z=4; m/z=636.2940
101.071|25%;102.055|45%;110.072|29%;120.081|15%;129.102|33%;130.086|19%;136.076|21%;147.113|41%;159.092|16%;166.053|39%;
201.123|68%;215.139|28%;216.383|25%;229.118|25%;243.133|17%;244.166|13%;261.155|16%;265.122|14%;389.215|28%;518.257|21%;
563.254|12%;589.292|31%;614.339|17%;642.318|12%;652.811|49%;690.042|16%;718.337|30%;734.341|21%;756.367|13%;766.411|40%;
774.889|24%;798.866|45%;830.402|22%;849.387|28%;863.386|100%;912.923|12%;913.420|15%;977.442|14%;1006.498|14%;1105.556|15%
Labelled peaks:
| m/z | ion |
|---|---|
| 147.113 | y1 +K |
| 261.155 | y2 +N |
| 389.215 | y4 +GA |
| 518.257 | y5 +E |
| 589.292 | y6 +A |
| 718.337 | y7 +E |
| 652.811 | b10^2+ |
| 734.341 | b11^2+ +Y |
| 798.866 | b12^2+ +E |
| 863.386 | b13^2+ +E |
| 912.923 | b14^2+ +V |
| 977.442 | b15^2+ +E |
| 129.102 | y1-H2O |
| 130.086 | y1-NH3 |
| 229.118 | b4-H2O^2+ |
| 102.055 | E immonium |
| 120.081 | F immonium |
| 136.076 | Y immonium |
| 913.420 | b14^2+ M+1 |
Proposed peptide: FGRNFFTRYDYEEVEAEGANK, probability 99%
Monoisotopic mass: 2541.1561 Da | Precursor error: -3.6 ppm | Explained intensity: 54% | Bonds covered: 10 of 20 | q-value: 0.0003 | Protein: Phosphoglucomutase-1 (Pgm1, Q9D0F9) | Organism: Mus musculus | Precursor neutral mass: 2541.147 Da

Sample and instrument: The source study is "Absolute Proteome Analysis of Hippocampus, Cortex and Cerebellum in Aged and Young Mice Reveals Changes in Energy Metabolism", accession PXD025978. Organism: Mus musculus. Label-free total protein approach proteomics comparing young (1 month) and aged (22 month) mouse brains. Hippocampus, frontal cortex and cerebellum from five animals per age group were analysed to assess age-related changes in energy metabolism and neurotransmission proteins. Proteins were proteolysed with trypsin. Peptides were fragmented with HCD and the spectra were recorded on Q Exactive HF.